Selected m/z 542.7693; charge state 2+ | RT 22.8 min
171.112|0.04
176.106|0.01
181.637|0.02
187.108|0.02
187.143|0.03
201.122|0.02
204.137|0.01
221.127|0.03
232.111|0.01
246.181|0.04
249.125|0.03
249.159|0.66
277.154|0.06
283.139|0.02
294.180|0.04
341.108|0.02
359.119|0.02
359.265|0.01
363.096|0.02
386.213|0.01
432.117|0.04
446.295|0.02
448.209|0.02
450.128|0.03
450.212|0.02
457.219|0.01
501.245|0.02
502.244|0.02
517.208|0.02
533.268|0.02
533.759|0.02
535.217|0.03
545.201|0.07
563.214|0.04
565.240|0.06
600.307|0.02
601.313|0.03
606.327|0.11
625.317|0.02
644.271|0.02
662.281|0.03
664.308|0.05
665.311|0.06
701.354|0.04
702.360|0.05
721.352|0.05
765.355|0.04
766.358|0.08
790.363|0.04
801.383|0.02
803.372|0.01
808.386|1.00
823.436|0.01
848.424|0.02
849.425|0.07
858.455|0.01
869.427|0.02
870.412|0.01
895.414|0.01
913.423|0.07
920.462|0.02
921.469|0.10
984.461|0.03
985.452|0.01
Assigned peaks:
y2	246.181
y3	359.265
y4	446.295
y5	606.327
y6	721.352
y7	808.386
y8	921.469
b2	277.154
a2	249.159
p-18(2+)	533.759
int(IS)	201.122
int(SDC[+57.0215])	363.096
int(SDC[+57.0215]S)	450.128
Proposed peptide: YISDC[+57.0215]SIVK
Confidence in the match: confident
Precursor error: -2.8 ppm | Bond coverage: 7 of 8 | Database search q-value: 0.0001 | Protein's organism: Saccharomyces cerevisiae | Order not shown by the fragments: V8-K9

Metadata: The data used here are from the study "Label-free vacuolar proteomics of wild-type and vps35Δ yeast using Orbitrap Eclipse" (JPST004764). The biological material was derived from Saccharomyces cerevisiae. Experimental condition: strain: BY4741; material: isolated vacuoles; genotype: vps35 deletion; time: stationary phase. Cleavage enzyme: trypsin. Fragment spectra were generated by HCD and measured on Orbitrap Eclipse.